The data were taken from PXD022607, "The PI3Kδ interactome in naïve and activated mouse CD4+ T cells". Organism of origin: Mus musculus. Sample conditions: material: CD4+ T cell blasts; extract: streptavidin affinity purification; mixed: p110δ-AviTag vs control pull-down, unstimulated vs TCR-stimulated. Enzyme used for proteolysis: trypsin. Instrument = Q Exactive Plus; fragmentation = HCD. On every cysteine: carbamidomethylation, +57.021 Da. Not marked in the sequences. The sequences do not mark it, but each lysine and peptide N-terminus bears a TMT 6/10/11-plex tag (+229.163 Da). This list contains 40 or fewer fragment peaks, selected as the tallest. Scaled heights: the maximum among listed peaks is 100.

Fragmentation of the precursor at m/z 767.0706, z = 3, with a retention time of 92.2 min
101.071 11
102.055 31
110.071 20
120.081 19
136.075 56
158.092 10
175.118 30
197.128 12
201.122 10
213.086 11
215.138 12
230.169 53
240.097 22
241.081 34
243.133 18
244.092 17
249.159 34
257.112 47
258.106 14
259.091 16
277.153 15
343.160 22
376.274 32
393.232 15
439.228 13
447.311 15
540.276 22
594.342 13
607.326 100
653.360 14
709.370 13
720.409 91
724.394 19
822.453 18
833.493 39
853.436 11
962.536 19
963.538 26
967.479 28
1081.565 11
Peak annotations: y1 +R (175.118); y3 +TY (439.228); y4 +T (540.276); y5 +L (653.360); y6 +A (724.394); y7 +E (853.436); y8 +N (967.479); b1 +Y (393.232); b3 +VD (607.326); b4 +L (720.409); b5 +I (833.493); b6 +E (962.536); y1-NH3 (158.092); int(LT-H2O) (197.128); int(LT) (215.138); int(EQ-H2O) (240.097); int(EE-H2O) (241.081); int(IE) (243.133); int(NE) (244.092); int(EQ) (258.106); int(EE) (259.091); imm(Q) (101.071); imm(E) (102.055); imm(Y) (136.075); cleaved tag (230.169)
ID: YVDLIEEQLNEALTTYR (99%)
Mods: only the fixed ones
Chemical formula: C100[13C]4H164N23[15N]O34
Monoisotopic mass: 2298.1946 Da
Explained intensity: 70%
Bonds covered: 12 of 16
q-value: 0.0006
Protein's organism: Mus musculus
Precursor neutral mass: 2298.190 Da
Order not shown by the fragments: V2-D3, E7-L9, T15-Y16